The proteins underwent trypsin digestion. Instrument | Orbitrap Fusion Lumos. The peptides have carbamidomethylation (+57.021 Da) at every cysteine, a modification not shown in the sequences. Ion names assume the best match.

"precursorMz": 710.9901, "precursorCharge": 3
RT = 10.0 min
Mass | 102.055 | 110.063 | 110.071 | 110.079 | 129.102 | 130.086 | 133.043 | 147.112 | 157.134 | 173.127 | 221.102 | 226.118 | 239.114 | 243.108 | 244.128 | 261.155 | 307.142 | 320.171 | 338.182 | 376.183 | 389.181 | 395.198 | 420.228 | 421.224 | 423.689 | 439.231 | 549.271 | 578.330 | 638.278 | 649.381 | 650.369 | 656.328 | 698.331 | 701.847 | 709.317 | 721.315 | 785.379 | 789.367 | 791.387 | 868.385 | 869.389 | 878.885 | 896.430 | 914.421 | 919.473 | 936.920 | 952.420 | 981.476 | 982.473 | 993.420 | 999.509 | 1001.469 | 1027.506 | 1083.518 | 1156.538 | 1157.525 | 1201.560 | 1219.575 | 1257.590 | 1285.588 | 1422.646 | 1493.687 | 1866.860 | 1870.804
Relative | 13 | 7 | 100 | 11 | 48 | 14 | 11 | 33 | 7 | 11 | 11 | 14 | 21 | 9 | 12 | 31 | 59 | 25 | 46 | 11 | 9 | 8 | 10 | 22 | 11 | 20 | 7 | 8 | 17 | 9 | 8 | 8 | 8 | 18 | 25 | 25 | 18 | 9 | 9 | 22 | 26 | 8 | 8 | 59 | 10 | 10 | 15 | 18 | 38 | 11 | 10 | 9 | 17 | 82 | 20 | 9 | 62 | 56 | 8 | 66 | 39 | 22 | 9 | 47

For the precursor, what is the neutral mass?
M = (m/z − 1.00728) × 3 = 2129.948 Da.

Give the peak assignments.
y(1) +K (147.112), y(2) +N (261.155), y(3) +D (376.183), y(5) +FD (638.278), y(6) +A (709.317), y(7)++ +H (423.689), b(6) (656.328), b(7) +E (785.379), b(8) +E (914.421), b(9) +I (1027.506), b(10) +E (1156.538), b(11) +E (1285.588), b(12) +H (1422.646), b(13) +A (1493.687), b(16) +FDD (1870.804), y(1)-H2O (129.102), y(1)-NH3 (130.086), y(2)-NH3 (244.128), b(15)-H2O++ (869.389), a(9) (999.509), a(11) (1257.590), immonium E (102.055), immonium H (110.071)

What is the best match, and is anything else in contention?
AADRLEEEIEEHAFDDNK - firm, 99%

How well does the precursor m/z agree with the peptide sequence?
The m/z calculates to 710.9907, so the error is -0.8 ppm.

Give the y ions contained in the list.
y1, y2, y3, y5, y6 and y7.

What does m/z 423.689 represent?
m/z 423.689, ion y(7)++, the last 7 residues (HAFDDNK), charge 2+.